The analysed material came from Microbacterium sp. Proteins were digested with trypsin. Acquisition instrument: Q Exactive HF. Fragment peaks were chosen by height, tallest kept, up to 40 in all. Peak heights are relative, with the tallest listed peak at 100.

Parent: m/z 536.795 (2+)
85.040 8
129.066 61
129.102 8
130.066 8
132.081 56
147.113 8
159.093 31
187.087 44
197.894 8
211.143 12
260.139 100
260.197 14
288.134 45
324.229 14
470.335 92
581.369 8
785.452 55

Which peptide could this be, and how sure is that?
TWWEPLLK 99%

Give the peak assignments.
147.113 -> y1+; 260.197 -> y2+; 470.335 -> y4+; 785.452 -> y6+; 288.134 -> b2+; 129.102 -> y1-H2O+; 581.369 -> y5-H2O+; 260.139 -> a2+; 211.143 -> internal-PL; 324.229 -> internal-PLL; 159.093 -> imm(W)